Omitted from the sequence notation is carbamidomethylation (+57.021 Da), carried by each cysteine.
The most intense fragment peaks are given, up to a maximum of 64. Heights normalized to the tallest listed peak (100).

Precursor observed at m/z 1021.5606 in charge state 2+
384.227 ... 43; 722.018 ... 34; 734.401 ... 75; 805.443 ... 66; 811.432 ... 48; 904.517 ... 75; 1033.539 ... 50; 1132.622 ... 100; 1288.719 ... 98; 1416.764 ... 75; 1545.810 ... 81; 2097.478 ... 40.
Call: AAQLLEQGVVEVAPLAFMR
Posterior probability: 0.99
Next best: none close
Chemical formula: C92H152N24O26S; Precursor error: +1.8 ppm; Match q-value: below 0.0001; Measured neutral mass: 2041.107 Da; Residues the ladder does not order: A1-L4, P14-R19
Matched peaks: 384.227 b4+; 734.401 y6+; 805.443 y7+; 811.432 b8+; 904.517 y8+; 1033.539 y9+; 1132.622 y10+; 1288.719 y12+; 1416.764 y13+; 1545.810 y14+

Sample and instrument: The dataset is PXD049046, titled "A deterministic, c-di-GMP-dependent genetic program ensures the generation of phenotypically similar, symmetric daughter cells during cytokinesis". The biological source of the sample is Myxococcus xanthus. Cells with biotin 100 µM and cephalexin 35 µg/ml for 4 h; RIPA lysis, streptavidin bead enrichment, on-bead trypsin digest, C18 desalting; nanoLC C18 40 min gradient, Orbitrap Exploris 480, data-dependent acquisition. Recorded for this sample: material: cells; treatment: biotin 100 µM and cephalexin 35 µg/ml; time: 4 h; medium: 1% CTT liquid medium; extract: streptavidin enrichment of biotinylated proteins, on-bead tryptic digest. Digestion of the proteins employed trypsin. Setup: Orbitrap Exploris 480, HCD.